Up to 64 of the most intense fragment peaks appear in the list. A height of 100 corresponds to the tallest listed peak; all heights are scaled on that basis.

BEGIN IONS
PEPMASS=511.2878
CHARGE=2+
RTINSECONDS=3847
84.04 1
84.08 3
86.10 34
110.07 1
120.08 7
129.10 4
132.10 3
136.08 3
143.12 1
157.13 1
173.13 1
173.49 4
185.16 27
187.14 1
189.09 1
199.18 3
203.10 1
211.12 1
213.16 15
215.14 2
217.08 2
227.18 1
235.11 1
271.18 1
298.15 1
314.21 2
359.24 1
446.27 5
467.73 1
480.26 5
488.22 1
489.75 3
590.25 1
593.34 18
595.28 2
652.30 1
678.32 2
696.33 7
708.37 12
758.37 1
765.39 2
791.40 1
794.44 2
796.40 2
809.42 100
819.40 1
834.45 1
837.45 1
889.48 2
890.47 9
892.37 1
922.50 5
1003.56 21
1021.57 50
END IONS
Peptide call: VITDFSARI (0.99)
Molecular formula: C46H76N12O14; Mass error: +0.6 ppm; Backbone bonds with an ion: 7 of 8; Protein's organism: Homo sapiens; Precursor neutral mass: 1020.561 Da; Order taken from the database: A7-R8
Interpreted peaks: 86.10 (imm L/I), 120.08 (imm F), 132.10 (y1), 185.16 (a2), 187.14 (int(IT-CO)), 189.09 (int(TD-CO)), 213.16 (b2), 215.14 (int(IT)), 217.08 (int(TD)), 235.11 (int(FS)), 271.18 (y2-NH3), 314.21 (b3), 359.24 (y3), 446.27 (y4), 593.34 (y5), 708.37 (y6), 791.40 (y7-H2O), 809.42 (y7), 890.47 (b8), 922.50 (y8), 1021.57 (precursor)

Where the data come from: The sample was taken from Homo sapiens. Sample details: run type: fraction series; strain: SK-N-MC expressing HLA-A*02:01; material: cells; health: Ewing sarcoma; treatment: untreated; extract: HLA class I peptides (bb7.2 immunoprecipitation); fraction: 2. Enzyme field: none; sample not digested. Data were collected on Orbitrap Fusion.